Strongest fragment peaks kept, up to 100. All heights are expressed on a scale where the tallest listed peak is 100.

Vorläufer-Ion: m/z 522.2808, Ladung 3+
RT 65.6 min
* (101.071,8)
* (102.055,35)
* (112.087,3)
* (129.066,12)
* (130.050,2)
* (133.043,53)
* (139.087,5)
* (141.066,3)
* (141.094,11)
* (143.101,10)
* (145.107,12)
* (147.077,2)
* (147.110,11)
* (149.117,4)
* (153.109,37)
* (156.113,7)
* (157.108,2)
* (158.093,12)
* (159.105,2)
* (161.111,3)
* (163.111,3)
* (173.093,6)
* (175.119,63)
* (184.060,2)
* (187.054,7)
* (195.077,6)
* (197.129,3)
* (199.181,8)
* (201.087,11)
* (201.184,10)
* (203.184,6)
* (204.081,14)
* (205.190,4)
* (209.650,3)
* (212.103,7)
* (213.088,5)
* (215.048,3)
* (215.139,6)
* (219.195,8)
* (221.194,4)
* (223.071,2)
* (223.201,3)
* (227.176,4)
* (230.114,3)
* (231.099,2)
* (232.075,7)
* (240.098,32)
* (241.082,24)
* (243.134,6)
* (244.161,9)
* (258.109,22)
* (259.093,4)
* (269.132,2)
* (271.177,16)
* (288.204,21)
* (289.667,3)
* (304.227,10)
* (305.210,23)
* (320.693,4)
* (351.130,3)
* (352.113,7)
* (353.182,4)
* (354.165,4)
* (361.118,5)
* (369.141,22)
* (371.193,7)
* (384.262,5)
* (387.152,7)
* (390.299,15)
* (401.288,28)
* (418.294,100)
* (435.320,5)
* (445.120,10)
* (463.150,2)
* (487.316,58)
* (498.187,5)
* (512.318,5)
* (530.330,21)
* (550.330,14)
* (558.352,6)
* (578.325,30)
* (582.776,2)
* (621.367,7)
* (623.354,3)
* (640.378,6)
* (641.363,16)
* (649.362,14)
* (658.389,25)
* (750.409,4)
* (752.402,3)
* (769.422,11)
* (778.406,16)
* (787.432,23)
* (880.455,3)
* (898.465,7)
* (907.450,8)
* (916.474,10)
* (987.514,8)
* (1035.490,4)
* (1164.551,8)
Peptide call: [+304.2054]-LC[+57.0215]AEEQELLR [0.99]
PTMs: an iTRAQ 8-plex tag on the N-terminus and carbamidomethylation on C2
Elemental formula: C59[13C]7H113N18[15N]O22S
Monoisotopic mass: 1563.8233 Da
Precursor error: -1.8 ppm
Share of listed intensity explained: 71%
Backbone bonds with an ion: 9 of 9
Observed mass: 1563.821 Da
Order not fixed by the main ion series: none
Explained peaks: 175.119 -> y1; 288.204 -> y2; 401.288 -> y3; 530.330 -> y4; 658.389 -> y5; 787.432 -> y6; 916.474 -> y7; 987.514 -> y8; 418.294 -> b1; 578.325 -> b2; 649.362 -> b3; 778.406 -> b4; 907.450 -> b5; 1164.551 -> b7; 157.108 -> y1-18; 158.093 -> y1-17; 271.177 -> y2-17; 384.262 -> y3-17; 512.318 -> y4-18; 640.378 -> y5-18; 641.363 -> y5-17; 320.693 -> y5-18^2+; 769.422 -> y6-18; 898.465 -> y7-18; 390.299 -> a1; 550.330 -> a2; 621.367 -> a3; 750.409 -> a4; 173.093 -> AE-28 internal; 199.181 -> LL-28 internal; 201.087 -> AE internal; 204.081 -> C[+57.0215]A-28 internal; 215.139 -> EL-28 internal; 227.176 -> LL internal; 230.114 -> EQ-28 internal; 231.099 -> EE-28 internal; 232.075 -> C[+57.0215]A internal; 240.098 -> EQ-18 internal; 241.082 -> EE-18 internal; 243.134 -> EL internal; 258.109 -> EQ internal; 259.093 -> EE internal; 353.182 -> QEL-18 internal; 361.118 -> C[+57.0215]AE internal; 369.141 -> EEQ-18 internal; 371.193 -> QEL internal; 387.152 -> EEQ internal; 101.071 -> immonium Q; 102.055 -> immonium E; 112.087 -> immonium R-17; 133.043 -> immonium C(cam); 305.210 -> tag ion

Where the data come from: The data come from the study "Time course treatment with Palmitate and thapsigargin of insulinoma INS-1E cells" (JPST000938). Biological source: Rattus rattus. The peptides result from digestion with trypsin. Acquired on LTQ Orbitrap Velos with HCD.